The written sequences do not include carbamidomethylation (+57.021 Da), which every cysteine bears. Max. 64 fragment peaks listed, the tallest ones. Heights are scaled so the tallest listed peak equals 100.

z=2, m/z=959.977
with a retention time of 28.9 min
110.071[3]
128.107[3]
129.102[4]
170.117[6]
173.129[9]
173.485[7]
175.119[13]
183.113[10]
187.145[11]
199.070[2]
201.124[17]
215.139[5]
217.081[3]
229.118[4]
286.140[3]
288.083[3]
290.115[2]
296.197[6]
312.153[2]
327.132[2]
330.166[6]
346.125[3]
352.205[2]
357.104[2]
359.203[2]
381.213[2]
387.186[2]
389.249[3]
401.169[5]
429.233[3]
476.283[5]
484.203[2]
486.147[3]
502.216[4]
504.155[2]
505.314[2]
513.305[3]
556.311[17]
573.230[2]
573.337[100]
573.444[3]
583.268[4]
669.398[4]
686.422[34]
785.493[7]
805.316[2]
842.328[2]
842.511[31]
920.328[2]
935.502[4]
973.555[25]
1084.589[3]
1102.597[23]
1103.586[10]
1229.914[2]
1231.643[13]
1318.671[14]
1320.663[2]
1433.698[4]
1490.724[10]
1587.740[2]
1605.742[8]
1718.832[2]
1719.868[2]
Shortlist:
- VTLDGDSEEMGVIPSK[+86.0368]R: 90%
Formula: C80H135N21O31S
Calculated mass: 1917.9354 Da
Intensity explained: 83%
Bond coverage: 15 of 16
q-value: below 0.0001
Taxon: Mus musculus
Identified fragments: y_1 at 175.119, y_2 at 389.249, y_3 at 476.283, y_4 at 573.337, y_5 at 686.422, y_6 at 785.493, y_7 at 842.511, y_8 at 973.555, y_9 at 1102.597, y_10 at 1231.643, y_11 at 1318.671, y_12 at 1433.698, y_13 at 1490.724, y_14 at 1605.742, y_15 at 1718.832, b_2 at 201.124, b_4 at 429.233, y_4-NH3 at 556.311, y_5-NH3 at 669.398, y_9-H2O at 1084.589, y_14-H2O at 1587.740, b_2-H2O at 183.113, b_3-H2O at 296.197, b_6-H2O at 583.268, a_2 at 173.129, TL-CO internal at 187.145, SE-H2O internal at 199.070, TL internal at 215.139, SE internal at 217.081, LD internal at 229.118, LDG internal at 286.140, DGD internal at 288.083, TLD-H2O internal at 312.153, TLD internal at 330.166, SEE internal at 346.125, TLDG internal at 387.186, LDGD internal at 401.169

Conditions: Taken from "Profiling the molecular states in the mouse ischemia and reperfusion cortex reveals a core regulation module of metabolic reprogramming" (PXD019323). The analysed material came from Mus musculus. Brain tissue lysed in 8 M urea, reduced, alkylated, trypsin digested; lactylpeptides enriched with pan anti-lactyllysine antibody beads; nanoLC (EASY-nLC 1000, 15 cm C18) on Q Exactive Plus, DDA top 12. Protein cleavage by trypsin. MS instrument: Q Exactive Plus | fragmentation: HCD.